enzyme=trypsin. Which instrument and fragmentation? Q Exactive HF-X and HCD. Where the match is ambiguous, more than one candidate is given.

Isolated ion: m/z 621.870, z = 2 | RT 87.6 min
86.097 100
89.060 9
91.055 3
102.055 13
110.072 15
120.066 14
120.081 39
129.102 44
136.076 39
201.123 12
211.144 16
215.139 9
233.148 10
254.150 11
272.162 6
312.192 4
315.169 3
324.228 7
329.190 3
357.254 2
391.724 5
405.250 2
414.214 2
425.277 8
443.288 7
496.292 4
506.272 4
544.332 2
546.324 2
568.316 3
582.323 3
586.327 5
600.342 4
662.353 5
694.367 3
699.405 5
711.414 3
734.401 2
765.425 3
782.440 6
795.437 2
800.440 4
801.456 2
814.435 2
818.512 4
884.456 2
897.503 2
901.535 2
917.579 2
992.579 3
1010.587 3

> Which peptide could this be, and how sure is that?
LSALSQVTPLLT
Est. probability: 99%
Also possible: none

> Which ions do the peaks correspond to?
immonium L/I 86.10
y1-H2O 102.06
y1 120.07
b2 201.12
internal PL 211.14
y2-H2O 215.14
y2 233.15
b3-H2O 254.15
b3 272.16
internal TPL 312.19
internal SQV 315.17
internal PLL 324.23
y4-H2O 425.28
y4 443.29
y5 544.33
b6-H2O 582.32
b6 600.34
b7 699.41
b8-H2O 782.44
b8 800.44
b9 897.50
b10-H2O 992.58
b10 1010.59

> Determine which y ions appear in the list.
y1, y2, y4 and y5.

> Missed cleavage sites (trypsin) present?
Missed cleavages: none.

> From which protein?
LINE-1 type transposase domain-containing protein 1 (L1td1, Q587J6), residues 494 to 505.

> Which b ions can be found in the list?
b2, b3, b6, b7, b8, b9 and b10.